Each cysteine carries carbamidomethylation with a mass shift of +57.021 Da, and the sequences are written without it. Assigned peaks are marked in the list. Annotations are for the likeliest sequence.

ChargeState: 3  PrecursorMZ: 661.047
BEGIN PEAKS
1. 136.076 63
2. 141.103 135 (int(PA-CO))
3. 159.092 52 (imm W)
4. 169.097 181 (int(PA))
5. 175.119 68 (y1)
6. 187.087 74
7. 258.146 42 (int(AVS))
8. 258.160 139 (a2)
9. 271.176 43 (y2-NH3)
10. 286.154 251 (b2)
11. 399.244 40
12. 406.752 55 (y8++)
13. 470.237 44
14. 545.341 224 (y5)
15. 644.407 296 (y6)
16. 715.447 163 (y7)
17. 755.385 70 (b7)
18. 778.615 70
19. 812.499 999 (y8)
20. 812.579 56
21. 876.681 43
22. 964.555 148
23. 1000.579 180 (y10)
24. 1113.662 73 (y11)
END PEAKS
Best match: VWIGQNGLLSTPAVSAVIR
Probability correct: 99%
Backbone bonds with an ion: 9 of 18 | Species: Cajanus cajan | Observed mass: 1980.119 Da | Stretches of unproven order: V1-W2, I3-G7, S10-T11, S15-I18

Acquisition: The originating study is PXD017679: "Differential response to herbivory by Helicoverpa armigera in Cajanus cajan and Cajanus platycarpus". This sample is of Cajanus cajan origin. Conditions of this sample: material: leaf. The enzyme used for digestion was trypsin. Source instrument: Q Exactive HF.